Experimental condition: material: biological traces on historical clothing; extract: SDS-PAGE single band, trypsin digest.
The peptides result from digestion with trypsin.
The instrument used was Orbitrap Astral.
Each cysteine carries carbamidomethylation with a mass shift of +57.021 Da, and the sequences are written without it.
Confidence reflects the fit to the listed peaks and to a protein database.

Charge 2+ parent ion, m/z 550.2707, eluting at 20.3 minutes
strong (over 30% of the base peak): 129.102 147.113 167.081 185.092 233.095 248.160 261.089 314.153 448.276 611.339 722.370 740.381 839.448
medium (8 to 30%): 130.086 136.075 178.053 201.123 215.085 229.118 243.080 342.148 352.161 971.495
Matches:
- EMVEYSLTK [99%]
PTMs: none; Explained intensity: 76%; Cleavages seen: 6 of 8; Order taken from the database: E1-M2, S6-L7
Marked peaks:
| m/z | ion |
|---|---|
| 129.102 | y1-H2O |
| 130.086 | y1-NH3 |
| 136.075 | imm(Y) |
| 147.113 | y1 |
| 201.123 | SL internal |
| 229.118 | VE internal |
| 233.095 | a2 |
| 243.080 | b2-H2O |
| 248.160 | y2 |
| 261.089 | b2 |
| 342.148 | b3-H2O |
| 448.276 | y4 |
| 611.339 | y5 |
| 722.370 | y6-H2O |
| 740.381 | y6 |
| 839.448 | y7 |